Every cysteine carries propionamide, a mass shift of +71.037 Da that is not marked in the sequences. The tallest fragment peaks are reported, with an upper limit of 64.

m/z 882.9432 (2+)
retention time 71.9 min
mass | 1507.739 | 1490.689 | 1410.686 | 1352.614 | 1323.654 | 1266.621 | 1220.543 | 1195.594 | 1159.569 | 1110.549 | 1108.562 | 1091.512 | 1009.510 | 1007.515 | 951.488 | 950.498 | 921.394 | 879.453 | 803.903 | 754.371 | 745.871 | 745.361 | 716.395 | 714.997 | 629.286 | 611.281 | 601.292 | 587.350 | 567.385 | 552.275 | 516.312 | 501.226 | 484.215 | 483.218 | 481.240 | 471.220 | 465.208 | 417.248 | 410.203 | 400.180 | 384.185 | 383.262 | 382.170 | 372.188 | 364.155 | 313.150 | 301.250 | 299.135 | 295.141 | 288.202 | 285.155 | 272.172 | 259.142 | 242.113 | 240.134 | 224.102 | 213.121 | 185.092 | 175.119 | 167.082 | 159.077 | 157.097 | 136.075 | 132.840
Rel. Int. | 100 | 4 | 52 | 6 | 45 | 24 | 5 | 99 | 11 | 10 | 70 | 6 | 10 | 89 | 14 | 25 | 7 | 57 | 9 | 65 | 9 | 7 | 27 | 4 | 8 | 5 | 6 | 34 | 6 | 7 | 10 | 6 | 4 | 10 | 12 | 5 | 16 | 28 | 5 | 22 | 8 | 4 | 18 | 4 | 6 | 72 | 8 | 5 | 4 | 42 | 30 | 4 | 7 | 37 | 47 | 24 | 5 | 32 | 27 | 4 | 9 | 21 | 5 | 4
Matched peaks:
- 175.119: y1 +R
- 288.202: y2 +L
- 417.248: y3 +E
- 516.312: y4 +V
- 587.350: y5 +A
- 716.395: y6 +E
- 879.453: y7 +Y
- 950.498: y8 +A
- 1007.515: y9 +G
- 1108.562: y10 +T
- 1195.594: y11 +S
- 1266.621: y12 +A
- 1323.654: y13 +G
- 1410.686: y14 +S
- 1507.739: y15 +P
- 754.371: y15++
- 803.903: y16++ +V
- 159.077: b2 +AS
- 745.361: y15-H2O++
- 240.134: b3-H2O
- 481.240: b6-H2O
- 552.275: b7-H2O
- 157.097: internal PS-CO
- 167.082: internal PS-H2O
- 185.092: internal PS
- 224.102: internal PSG-H2O
- 242.113: internal PSG
- 313.150: internal PSGA
- 400.180: internal PSGAS
- 136.075: immonium Y
Best candidate: ASVPSGASTGAYEAVELR 0.99
PTMs: none
Calculated monoisotopic mass: 1763.8690 Da
Error: +1.6 ppm
Matched intensity: 81%
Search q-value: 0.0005
Order not shown by the fragments: A1-S2

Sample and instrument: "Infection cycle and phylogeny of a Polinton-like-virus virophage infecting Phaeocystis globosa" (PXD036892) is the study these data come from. The sample: method: Q Exactive HF. Digestion of the proteins employed trypsin. Fragment ions were generated by HCD.